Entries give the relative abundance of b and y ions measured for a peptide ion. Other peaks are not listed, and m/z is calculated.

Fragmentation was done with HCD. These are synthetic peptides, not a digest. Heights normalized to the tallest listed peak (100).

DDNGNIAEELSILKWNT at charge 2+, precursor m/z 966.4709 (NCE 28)
120.066	2	y1
231.061	5	b2
234.108	21	y2
345.104	18	b3
402.126	7	b4
420.188	33	y3
516.168	32	b5
548.283	100	y4
629.253	66	b6
661.367	66	y5
700.290	19	b7
774.451	23	y6
829.332	16	b8
849.920	10	b15^2
861.483	50	y7
906.942	21	b16^2
958.375	23	b9
974.567	27	y8
1071.459	22	b10
1103.609	22	y9
1158.491	13	b11
1232.652	31	y10
1271.575	8	b12
1303.689	59	y11
1384.659	8	b13
1416.773	7	y12

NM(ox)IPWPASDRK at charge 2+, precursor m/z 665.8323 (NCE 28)
262.086	71	b2
303.214	4	y2
375.170	35	b3
472.222	1	b4
478.751	7	y8^2
505.273	1	y4
535.293	7	y9^2
608.811	2	y10^2
658.302	3	b5
673.363	18	y6
859.442	3	y7
956.495	100	y8
1069.579	9	y9

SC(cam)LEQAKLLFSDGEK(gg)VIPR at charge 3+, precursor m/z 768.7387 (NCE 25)
175.119	11	y1
248.070	53	b2
272.172	100	y2
361.154	17	b3
363.735	9	y5^2
385.256	38	y3
456.767	28	y7^2
484.324	25	y4
490.197	12	b4
514.280	26	y8^2
522.281	8	b9^2
557.796	21	y9^2
631.330	24	y10^2
689.292	21	b6
726.462	18	y5
744.414	10	y12^2
808.462	17	y13^2
843.981	26	y14^2
908.010	29	y15^2
910.946	19	b15^2
912.526	22	y7
930.471	33	b8
960.480	28	b16^2
972.531	65	y16^2
1017.022	49	b17^2
1027.553	30	y8
1029.073	78	y17^2
1043.555	48	b9
1065.549	11	b18^2
1114.585	36	y9
1190.624	23	b10
1261.654	19	y10
1392.683	21	b12
1578.747	12	b14